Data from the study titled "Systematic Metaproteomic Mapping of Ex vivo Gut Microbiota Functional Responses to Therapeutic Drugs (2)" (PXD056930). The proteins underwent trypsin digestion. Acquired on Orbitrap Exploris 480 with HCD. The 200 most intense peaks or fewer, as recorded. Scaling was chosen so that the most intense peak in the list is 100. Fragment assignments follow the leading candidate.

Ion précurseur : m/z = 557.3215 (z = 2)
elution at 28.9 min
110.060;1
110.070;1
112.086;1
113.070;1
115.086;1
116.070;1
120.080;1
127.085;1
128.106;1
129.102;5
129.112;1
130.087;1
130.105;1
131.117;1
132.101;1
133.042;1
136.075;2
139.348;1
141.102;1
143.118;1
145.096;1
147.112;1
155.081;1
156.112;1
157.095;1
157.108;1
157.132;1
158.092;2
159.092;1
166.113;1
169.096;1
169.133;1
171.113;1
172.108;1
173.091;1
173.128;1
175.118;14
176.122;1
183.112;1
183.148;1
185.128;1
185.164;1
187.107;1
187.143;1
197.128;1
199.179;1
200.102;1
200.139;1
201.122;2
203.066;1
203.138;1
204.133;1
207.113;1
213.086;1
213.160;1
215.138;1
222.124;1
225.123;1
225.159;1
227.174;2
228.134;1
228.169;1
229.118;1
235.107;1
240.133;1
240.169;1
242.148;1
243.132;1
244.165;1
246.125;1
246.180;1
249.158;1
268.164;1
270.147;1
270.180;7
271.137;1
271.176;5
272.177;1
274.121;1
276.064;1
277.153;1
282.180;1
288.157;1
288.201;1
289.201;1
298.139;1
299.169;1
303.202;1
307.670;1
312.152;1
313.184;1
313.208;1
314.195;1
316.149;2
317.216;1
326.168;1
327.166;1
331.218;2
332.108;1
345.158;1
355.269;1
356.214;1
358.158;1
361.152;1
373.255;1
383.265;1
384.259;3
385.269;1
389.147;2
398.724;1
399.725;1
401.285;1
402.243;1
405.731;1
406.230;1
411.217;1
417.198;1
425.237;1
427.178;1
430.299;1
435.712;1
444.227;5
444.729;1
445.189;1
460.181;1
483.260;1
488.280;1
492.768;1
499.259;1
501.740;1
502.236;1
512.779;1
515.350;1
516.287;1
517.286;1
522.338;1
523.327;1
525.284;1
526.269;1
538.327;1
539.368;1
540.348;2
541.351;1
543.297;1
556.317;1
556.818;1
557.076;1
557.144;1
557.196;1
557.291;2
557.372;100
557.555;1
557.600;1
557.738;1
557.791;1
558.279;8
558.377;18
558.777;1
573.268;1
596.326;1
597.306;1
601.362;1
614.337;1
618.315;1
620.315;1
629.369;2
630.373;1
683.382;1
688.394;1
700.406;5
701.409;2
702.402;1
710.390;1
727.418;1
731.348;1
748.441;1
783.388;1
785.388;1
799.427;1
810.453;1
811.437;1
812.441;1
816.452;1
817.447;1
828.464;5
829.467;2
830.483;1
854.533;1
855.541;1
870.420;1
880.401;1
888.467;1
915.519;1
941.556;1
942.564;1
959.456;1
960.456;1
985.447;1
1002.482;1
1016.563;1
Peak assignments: 175.118 is y1; 288.201 is y2; 402.243 is y3; 516.287 is y4; 629.369 is y5; 700.406 is y6; 828.464 is y7; 941.556 is y8; 173.091 is b2; 157.108 is y1-H2O; 158.092 is y1-NH3; 271.176 is y2-NH3; 499.259 is y4-NH3; 683.382 is y6-NH3; 811.437 is y7-NH3; 155.081 is b2-H2O; 268.164 is b3-H2O; 145.096 is a2; 299.169 is int(ALN); 313.184 is int(IQA); 112.086 is imm. R-NH3; 129.112 is imm. R; 176.122 is y1 isotope; 272.177 is y2-NH3 isotope; 289.201 is y2 isotope; 517.286 is y4 isotope; 630.373 is y5 isotope; 701.409 is y6 isotope; 812.441 is y7-NH3 isotope; 829.467 is y7 isotope; 942.564 is y8 isotope
Sequences that fit:
* ATIQALNNLR | confident
Calculated monoisotopic mass: 1112.6302 Da | Mass error: -1.6 ppm | Matched intensity: 18% | Backbone bonds with an ion: 8 of 9 | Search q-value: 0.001 | Observed mass: 1112.628 Da